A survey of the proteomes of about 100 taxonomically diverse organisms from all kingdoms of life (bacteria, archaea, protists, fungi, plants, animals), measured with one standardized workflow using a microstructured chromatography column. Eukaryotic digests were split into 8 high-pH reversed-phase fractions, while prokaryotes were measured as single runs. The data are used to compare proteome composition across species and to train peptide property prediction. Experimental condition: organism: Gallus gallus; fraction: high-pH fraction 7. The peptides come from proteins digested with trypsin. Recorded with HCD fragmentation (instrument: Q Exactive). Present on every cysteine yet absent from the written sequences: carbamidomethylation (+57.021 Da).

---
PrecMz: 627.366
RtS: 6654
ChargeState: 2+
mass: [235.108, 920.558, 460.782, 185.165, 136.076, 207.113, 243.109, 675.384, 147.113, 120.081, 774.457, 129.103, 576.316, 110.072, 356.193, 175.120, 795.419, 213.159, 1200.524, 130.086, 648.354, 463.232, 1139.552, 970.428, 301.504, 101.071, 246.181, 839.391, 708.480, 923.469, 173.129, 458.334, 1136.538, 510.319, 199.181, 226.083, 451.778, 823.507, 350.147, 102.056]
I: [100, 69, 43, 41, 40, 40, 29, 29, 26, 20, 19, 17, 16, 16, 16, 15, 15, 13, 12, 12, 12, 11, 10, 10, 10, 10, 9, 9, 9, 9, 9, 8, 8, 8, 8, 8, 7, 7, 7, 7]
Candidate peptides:
  YAVPDHILVVK, probability 0.99
Theoretical neutral mass: 1252.7180 Da | Intensity explained: 69% | Bond coverage: 7 of 10 | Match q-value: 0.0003 | Organism: Gallus gallus
Identified fragments:
147.113 → y1
246.181 → y2
458.334 → y4
708.480 → y6
823.507 → y7
920.558 → y8
460.782 → y8++
510.319 → y9++
235.108 → b2
129.103 → y1-H2O
130.086 → y1-NH3
451.778 → y8-H2O++
207.113 → a2
185.165 → int. LV-CO
213.159 → int. LV
350.147 → int. PDH
463.232 → int. PDHI
576.316 → int. PDHIL
675.384 → int. PDHILV
110.072 → immonium H
136.076 → immonium Y